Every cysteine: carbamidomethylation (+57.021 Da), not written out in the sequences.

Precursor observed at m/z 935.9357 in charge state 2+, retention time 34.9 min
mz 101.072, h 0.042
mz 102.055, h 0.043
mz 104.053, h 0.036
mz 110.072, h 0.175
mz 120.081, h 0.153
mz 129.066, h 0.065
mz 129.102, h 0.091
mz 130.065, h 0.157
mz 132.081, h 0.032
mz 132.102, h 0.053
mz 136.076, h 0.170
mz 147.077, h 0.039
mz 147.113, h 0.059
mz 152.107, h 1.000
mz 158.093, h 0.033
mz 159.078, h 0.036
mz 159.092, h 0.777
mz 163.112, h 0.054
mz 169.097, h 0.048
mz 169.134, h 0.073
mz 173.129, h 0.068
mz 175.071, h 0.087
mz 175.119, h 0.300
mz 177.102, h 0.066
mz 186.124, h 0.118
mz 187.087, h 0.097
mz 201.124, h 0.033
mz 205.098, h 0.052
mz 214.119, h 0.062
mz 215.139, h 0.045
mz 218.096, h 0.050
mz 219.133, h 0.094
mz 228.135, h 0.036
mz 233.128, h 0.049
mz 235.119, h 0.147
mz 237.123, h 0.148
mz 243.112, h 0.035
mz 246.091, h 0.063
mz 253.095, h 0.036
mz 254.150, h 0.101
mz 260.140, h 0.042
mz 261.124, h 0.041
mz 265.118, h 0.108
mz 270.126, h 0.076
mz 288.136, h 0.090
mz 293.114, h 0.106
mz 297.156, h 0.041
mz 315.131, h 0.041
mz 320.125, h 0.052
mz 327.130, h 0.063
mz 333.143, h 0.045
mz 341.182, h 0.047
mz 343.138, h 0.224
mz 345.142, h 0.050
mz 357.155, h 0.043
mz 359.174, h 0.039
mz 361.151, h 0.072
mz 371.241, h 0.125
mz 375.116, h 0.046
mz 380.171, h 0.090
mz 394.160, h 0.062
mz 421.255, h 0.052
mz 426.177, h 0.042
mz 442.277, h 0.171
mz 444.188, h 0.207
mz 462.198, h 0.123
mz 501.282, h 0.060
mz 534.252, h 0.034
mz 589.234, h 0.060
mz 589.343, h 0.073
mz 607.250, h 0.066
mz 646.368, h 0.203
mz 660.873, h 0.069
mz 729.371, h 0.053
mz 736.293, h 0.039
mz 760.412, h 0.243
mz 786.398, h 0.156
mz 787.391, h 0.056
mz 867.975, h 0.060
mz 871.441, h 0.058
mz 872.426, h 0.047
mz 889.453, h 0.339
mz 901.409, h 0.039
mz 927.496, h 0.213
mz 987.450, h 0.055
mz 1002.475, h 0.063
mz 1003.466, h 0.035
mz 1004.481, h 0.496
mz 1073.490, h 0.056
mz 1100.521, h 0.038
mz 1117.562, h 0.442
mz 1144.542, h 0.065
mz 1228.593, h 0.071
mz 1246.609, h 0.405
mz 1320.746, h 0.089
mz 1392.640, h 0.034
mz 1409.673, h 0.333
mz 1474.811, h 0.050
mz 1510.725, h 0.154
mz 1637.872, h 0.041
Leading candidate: SSWTYELDENGFAK[Crotonyl]R - near certain
Formula: C84H119N21O28; Monoisotopic mass: 1869.8533 Da; Share of listed intensity explained: 56%; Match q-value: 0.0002; Protein: Formate dehydrogenase-O major subunit (fdoG, P32176); Measured neutral mass: 1869.857 Da; Residues whose order the peaks leave open: none
Assigned peaks:
159.092 → immonium W
1004.481 → y8
1117.562 → y9
1246.609 → y10
889.453 → y7
1409.673 → y11
175.119 → y1
760.412 → y6
343.138 → b3-H2O
444.188 → b4-H2O
646.368 → y5
442.277 → y3
136.076 → immonium Y
1510.725 → y12
120.081 → immonium F
237.123 → internal TY-CO
371.241 → y2
462.198 → b4
265.118 → internal TY
293.114 → internal YE
288.136 → internal WT
175.071 → b2
270.126 → internal WT-H2O
589.343 → y4
361.151 → b3
1228.593 → y10-H2O
607.250 → b5-H2O
177.102 → internal GF-CO
394.160 → internal TYE
871.441 → y7-H2O
987.450 → y8-NH3
205.098 → internal GF
872.426 → y7-NH3
102.055 → immonium E
260.140 → internal WT-CO
147.077 → a2
736.293 → b6-H2O
1392.640 → y11-NH3
158.093 → y1-NH3

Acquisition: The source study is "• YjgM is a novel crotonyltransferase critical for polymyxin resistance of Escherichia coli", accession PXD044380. Material from Escherichia coli was analysed. Sample details: material: whole-cell protein; genotype: wild type; extract: crotonyl-lysine peptide enrichment. The digestion used trypsin. The fragmentation method was HCD, and the measurements were made on Q Exactive.